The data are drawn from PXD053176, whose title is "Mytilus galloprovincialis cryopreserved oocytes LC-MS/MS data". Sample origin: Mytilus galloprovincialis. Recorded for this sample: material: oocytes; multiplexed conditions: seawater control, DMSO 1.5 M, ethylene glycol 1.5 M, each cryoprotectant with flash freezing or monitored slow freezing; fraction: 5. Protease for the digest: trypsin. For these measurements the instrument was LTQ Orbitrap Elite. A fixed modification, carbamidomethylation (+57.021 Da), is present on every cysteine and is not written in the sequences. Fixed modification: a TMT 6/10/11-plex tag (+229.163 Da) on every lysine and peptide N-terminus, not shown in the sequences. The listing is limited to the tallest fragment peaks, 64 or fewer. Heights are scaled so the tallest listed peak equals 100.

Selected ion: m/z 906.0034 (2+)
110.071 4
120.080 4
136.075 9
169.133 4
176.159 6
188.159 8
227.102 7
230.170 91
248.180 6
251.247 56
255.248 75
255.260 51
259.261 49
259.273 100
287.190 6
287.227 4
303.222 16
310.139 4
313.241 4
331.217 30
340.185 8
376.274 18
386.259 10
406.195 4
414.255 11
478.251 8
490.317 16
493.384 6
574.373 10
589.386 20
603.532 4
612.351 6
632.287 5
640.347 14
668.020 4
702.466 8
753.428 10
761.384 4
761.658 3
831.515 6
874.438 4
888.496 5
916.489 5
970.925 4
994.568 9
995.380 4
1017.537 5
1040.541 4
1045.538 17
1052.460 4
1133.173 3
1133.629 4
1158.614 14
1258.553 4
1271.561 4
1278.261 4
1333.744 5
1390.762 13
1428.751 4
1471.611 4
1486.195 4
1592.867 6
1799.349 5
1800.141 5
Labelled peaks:
immonium Y	136.075
cleaved tag	230.170
a1	303.222
b1	331.217
y1	376.274
b2-CH4SO	414.255
b2	478.251
y2	490.317
y3	589.386
b4-CH4SO	640.347
y4	702.466
b5-CH4SO	753.428
y5	831.515
b6-CH4SO	916.489
y6	994.568
b7-CH4SO	1045.538
b8-CH4SO	1158.614
y9	1333.744
Putative peptide: TM(ox)PELYEIVNK [0.80]; else TM(ox)PELYELVNK [0.20]
Precursor neutral mass: 1809.992 Da